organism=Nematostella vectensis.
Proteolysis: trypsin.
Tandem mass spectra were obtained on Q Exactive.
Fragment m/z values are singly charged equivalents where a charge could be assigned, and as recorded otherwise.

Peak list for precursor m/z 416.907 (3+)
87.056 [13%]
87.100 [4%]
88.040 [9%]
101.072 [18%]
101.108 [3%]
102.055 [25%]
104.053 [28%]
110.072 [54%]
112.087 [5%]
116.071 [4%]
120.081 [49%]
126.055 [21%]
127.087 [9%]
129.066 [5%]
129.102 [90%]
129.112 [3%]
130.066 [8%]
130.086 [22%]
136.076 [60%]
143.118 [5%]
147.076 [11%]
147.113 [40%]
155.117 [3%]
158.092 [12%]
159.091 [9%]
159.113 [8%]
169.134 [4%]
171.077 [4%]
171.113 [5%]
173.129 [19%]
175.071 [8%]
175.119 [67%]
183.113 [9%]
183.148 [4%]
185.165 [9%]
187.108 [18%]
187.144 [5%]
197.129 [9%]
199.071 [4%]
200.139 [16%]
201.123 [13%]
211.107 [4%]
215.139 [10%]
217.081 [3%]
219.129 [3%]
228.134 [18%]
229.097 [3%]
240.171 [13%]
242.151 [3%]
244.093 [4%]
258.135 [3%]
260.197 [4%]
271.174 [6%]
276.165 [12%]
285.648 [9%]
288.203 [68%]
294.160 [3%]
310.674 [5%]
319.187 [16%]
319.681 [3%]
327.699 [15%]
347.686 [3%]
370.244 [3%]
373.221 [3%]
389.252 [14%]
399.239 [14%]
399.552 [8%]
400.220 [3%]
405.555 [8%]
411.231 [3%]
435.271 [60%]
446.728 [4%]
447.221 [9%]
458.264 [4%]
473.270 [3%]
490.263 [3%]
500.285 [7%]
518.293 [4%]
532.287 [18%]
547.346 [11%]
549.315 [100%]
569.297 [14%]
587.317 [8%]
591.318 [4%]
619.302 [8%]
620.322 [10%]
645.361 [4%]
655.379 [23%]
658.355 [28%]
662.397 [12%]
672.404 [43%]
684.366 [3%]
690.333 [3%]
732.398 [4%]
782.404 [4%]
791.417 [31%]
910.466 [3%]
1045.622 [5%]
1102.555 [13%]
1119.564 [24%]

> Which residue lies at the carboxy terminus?
R, that is, arginine.

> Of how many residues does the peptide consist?
Residues: 10.

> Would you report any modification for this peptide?
No.

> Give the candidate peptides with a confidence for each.
KKNESLNFLR
Confidence: 99%
Also possible: none

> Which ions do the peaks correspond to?
549.32 is y4; 129.10 is b2++; 288.20 is y2; 175.12 is y1; 435.27 is y3; 120.08 is Imm-F; 102.06 is Imm-E; 532.29 is y4-NH3; 240.17 is b2-NH3; 87.06 is Imm-N; 158.09 is y1-NH3; 662.40 is y5; 285.65 is b5-NH3++; 587.32 is b5; 500.29 is b4; 271.17 is y2-NH3; 112.09 is Imm-R-NH3; 732.40 is y6-NH3; 294.16 is b5++; 411.23 is prec-NH3+++; 101.11 is a1; 129.11 is Imm-R